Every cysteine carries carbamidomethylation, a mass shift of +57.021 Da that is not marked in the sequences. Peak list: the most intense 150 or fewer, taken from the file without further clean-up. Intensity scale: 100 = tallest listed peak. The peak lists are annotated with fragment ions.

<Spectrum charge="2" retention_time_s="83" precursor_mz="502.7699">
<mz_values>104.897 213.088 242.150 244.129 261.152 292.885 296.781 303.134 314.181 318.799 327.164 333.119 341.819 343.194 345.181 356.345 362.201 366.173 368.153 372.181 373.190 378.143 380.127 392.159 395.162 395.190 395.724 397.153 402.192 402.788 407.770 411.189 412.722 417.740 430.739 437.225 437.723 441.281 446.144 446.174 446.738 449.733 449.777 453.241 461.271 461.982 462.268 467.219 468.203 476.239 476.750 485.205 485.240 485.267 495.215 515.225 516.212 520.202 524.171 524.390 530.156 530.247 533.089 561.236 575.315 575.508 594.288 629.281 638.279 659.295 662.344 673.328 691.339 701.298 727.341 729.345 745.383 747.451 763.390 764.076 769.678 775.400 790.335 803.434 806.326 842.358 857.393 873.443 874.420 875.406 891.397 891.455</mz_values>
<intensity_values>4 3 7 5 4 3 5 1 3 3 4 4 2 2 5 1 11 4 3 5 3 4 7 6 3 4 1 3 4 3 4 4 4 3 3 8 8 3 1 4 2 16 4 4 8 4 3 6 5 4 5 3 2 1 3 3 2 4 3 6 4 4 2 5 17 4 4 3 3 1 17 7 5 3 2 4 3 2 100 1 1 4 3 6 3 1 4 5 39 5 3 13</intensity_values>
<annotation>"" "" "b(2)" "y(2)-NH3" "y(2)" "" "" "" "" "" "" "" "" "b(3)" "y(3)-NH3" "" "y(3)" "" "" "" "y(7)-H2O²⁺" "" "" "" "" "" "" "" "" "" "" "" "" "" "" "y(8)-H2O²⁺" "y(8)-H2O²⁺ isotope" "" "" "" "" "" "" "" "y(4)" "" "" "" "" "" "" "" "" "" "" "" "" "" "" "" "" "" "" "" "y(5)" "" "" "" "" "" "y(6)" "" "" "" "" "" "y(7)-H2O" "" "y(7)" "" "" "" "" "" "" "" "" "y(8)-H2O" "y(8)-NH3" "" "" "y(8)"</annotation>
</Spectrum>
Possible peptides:
* IQTSNVTNK: 99%
PTMs: none | Elemental formula: C41H73N13O16 | Monoisotopic mass: 1003.5298 Da | Explained intensity: 48% | Precursor neutral mass: 1003.525 Da | Residues whose order the peaks leave open: N8-K9

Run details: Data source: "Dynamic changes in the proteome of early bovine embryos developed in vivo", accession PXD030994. The biological material was derived from Bos taurus. The enzyme used for digestion was trypsin. Measurements were performed with timsTOF Pro as the instrument.